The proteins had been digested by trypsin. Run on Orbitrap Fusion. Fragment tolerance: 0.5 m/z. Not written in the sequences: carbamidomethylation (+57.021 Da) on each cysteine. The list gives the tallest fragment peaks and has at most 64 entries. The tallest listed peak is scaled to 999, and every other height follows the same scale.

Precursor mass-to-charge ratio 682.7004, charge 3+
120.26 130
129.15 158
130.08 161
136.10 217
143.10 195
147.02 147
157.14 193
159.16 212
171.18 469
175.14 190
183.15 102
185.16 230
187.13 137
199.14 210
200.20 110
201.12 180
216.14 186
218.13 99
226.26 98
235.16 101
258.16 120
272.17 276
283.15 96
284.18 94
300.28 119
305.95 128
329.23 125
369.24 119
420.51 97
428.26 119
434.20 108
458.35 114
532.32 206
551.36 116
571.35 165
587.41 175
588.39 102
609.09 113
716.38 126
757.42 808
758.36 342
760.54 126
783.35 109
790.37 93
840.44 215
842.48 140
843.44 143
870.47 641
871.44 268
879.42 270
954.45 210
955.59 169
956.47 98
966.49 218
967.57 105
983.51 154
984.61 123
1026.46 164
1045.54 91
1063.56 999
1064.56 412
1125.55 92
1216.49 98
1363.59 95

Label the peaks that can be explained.
175.14	y1
458.35	y4
587.41	y5
716.38	y6
879.42	y7
966.49	y8
1063.56	y9
428.26	b4
757.42	b7
870.47	b8
983.51	b9
1045.54	y9-H2O
157.14	y1-H2O or b3^2
842.48	a8 or b15-H2O^2
136.10	immonium Y
758.36	b7 iso1
871.44	b8 iso1
967.57	y8 iso1
984.61	b9 iso1
1064.56	y9 iso1

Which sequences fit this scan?
1. VRGDTVEIIPSYEELAVR (confidence 0.99)

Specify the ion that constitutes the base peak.
The identity of the m/z 1063.56 peak is y9: the last 9 residues (PSYEELAVR), charge 1+.